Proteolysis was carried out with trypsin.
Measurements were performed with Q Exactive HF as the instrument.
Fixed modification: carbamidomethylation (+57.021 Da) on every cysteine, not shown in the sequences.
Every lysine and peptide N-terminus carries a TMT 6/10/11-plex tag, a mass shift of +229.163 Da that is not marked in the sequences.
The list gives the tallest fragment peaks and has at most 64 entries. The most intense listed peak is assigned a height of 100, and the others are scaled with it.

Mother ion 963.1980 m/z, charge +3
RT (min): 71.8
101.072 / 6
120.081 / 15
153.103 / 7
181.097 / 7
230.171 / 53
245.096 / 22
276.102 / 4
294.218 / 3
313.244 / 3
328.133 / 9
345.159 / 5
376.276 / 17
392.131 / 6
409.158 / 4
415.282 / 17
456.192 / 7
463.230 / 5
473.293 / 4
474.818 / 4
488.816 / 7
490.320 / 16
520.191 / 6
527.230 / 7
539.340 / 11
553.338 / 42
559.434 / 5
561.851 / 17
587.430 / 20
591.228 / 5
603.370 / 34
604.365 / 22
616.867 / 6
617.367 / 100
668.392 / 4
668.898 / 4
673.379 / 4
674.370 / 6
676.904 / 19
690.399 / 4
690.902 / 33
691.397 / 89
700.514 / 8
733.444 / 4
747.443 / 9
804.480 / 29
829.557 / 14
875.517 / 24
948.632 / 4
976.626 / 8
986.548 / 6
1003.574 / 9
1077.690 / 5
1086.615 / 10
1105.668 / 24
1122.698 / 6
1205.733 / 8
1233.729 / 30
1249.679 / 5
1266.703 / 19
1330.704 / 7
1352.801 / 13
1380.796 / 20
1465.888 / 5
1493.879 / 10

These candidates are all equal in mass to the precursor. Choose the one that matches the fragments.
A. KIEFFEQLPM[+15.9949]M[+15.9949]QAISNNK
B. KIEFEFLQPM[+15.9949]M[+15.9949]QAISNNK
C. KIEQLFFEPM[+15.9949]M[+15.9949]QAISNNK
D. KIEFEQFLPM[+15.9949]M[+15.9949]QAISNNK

(D)
b and y ions matched: 18 for A, 18 for B, 14 for C and 22 for D.

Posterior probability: 99%
Peak annotations:
* 376.276 = y1
* 490.320 = y2
* 604.365 = y3
* 691.397 = y4
* 804.480 = y5
* 875.517 = y6
* 1003.574 = y7
* 587.430 = b1
* 294.218 = b1(2+)
* 700.514 = b2
* 829.557 = b3
* 415.282 = b3(2+)
* 976.626 = b4
* 488.816 = b4(2+)
* 1105.668 = b5
* 553.338 = b5(2+)
* 1233.729 = b6
* 617.367 = b6(2+)
* 1380.796 = b7
* 690.902 = b7(2+)
* 1493.879 = b8
* 747.443 = b8(2+)
* 473.293 = y2-NH3
* 673.379 = y4-H2O
* 674.370 = y4-NH3
* 986.548 = y7-NH3
* 1086.615 = y8-CH4SO
* 1330.704 = y10-CH4SO
* 559.434 = a1
* 948.632 = a4
* 1205.733 = a6
* 1352.801 = a7
* 1465.888 = a8
* 245.096 = int PM[+15.9949]
* 276.102 = int M[+15.9949]Q
* 392.131 = int PM[+15.9949]M[+15.9949]
* 520.191 = int PM[+15.9949]M[+15.9949]Q
* 591.228 = int PM[+15.9949]M[+15.9949]QA
* 101.072 = immonium Q
* 120.081 = immonium F
* 230.171 = intact tag